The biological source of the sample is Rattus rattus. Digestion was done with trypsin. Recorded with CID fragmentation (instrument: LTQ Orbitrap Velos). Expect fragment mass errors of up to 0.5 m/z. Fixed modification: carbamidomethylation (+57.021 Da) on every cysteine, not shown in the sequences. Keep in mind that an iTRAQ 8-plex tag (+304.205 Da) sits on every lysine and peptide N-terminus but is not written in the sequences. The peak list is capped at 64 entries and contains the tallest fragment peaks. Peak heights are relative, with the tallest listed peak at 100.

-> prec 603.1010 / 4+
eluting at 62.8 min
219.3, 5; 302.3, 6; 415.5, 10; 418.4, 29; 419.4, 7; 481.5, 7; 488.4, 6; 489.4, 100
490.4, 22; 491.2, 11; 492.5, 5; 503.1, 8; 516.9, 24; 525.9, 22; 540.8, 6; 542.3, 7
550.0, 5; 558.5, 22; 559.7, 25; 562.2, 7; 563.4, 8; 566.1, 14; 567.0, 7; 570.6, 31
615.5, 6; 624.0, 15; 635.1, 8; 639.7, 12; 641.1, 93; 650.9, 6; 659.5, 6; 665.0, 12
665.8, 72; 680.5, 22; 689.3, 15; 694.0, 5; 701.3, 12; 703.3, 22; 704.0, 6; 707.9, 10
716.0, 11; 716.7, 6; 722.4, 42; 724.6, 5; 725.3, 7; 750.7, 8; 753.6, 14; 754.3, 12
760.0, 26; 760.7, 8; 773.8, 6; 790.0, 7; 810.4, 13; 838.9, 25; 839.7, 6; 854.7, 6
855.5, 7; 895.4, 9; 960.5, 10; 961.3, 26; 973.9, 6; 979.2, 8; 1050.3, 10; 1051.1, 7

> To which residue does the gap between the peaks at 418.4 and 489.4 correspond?
The distance between the peaks is 71.0, which fits the residue mass of alanine (A), 71.0.

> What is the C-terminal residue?
Leucine or isoleucine [L/I].

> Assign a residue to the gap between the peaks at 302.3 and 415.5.
The match is leucine or isoleucine (L/I): gap 113.2, residue mass 113.1.

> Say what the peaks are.
y3 302.3, y4 415.5, b1 418.4, b1 isotope 419.4, b2 489.4, b2 isotope 490.4, b7^2+ 525.9, a3 558.5, y9^2+ 624.0, y10^2+ or b10-18^2+ 680.5, b10^2+ 689.3, b4 701.3, y11^2+ or b11-18^2+ 716.0

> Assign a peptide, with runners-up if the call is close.
LAPDYDALDVANKIGII [very high]

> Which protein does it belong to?
Large ribosomal subunit protein uL23 (Rpl23a, P62752, Rattus norvegicus), residues 140 to 156 (not unique: other genes encoding it, 4).

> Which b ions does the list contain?
b1, b2, b4, b7 and b10.

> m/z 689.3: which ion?
m/z: 689.3 | Ion: b10^2+ | Description: the first 10 residues (LAPDYDALDV), charge 2+

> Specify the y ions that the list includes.
y3, y4 and y9.